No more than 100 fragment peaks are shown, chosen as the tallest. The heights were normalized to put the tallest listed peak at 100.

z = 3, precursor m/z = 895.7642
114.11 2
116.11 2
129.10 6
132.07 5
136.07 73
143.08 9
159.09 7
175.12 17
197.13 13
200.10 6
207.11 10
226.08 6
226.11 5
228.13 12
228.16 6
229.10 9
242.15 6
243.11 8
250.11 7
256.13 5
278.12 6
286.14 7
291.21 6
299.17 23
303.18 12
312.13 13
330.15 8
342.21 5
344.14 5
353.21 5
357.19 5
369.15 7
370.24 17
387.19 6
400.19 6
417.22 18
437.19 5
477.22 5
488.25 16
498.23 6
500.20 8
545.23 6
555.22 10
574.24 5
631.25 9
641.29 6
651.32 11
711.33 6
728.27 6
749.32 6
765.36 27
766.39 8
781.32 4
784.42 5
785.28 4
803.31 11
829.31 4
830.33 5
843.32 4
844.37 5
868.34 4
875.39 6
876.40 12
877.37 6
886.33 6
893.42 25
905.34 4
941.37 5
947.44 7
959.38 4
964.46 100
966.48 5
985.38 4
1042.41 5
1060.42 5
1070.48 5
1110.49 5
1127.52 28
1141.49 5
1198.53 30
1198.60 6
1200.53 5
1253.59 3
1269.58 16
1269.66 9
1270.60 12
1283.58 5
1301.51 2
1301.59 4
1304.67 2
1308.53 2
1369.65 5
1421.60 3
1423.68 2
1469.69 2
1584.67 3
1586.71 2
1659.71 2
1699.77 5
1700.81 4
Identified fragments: y_1 = 175.12; y_2 = 303.18; y_3 = 417.22; y_4 = 488.25; y_5 = 651.32; y_6 = 765.36; y_7 = 893.42; y_8 = 964.46; y_9 = 1127.52; y_10 = 1198.53; y_11 = 1269.58; y_13 = 1469.69; y_15 = 1699.77; b_2 = 143.08; b_3 = 242.15; b_4 = 299.17; y_3-NH3 = 400.19; y_7-NH3 = 876.40; y_8-NH3 = 947.44; y_9-NH3 = 1110.49; b_13-CH4SO = 1253.59; b_15-CH4SO = 1423.68; int(AQ) = 200.10; int(QN) = 243.11; int(DTVA) = 387.19; Imm-W = 159.09
Best hit: AAVGVGPM(ox)TWDDTVAAYAQNYANQR
Certainty: 55%
Alternatives: AAVGVGPMTW(ox)DDTVAAYAQNYANQR (confidence 30%)
Source protein: Pathogenesis-related protein 1 (COLO4_17813, A0A1R3JBH6)
Species: Corchorus olitorius

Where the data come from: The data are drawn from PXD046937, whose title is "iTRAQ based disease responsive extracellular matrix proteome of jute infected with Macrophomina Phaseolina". The specimen is from Corchorus olitorius. Experimental condition: run type: fraction series; material: seedling extracellular matrix; extract: CaCl2-extracted cell wall proteins; itraq mix: uninfected control (114), Macrophomina phaseolina infected 24 h (115), 48 h (116), 96 h (117); fraction: SCX fraction 8. The proteins underwent trypsin digestion. MS/MS acquired on TripleTOF 6600.